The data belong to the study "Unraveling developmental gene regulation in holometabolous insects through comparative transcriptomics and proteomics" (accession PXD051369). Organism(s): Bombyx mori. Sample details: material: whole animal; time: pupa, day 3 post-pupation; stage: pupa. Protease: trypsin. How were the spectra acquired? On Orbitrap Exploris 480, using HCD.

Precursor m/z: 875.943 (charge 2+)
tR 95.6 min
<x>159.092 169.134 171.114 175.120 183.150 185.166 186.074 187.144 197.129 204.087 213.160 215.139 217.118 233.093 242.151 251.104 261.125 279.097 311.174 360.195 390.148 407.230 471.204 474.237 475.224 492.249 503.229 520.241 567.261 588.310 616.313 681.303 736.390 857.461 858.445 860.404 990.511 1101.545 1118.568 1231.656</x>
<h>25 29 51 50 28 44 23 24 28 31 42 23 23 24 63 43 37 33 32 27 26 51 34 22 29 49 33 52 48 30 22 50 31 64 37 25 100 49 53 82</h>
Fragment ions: 407.230 [y3+]; 567.261 [y4+]; 681.303 [y5+]; 990.511 [y8+]; 1118.568 [y9+]; 1231.656 [y10+]; 171.114 [b2+]; 242.151 [b3+]; 520.241 [b5+]; 860.404 [y7-NH3+]; 1101.545 [y9-NH3+]; 492.249 [a5+]; 311.174 [internal PVN]; 471.204 [internal PVNC(+57.02)]
Best match: LGAN(+0.98)YLQIPVNC(+57.02)PYK
Estimated confidence: 95%
Calculated monoisotopic mass: 1749.8760 Da; Cleavages seen: 8 of 14; Precursor neutral mass: 1749.871 Da; Stretches of unproven order: L1-G2, N4-Y5, I8-V10, P13-K15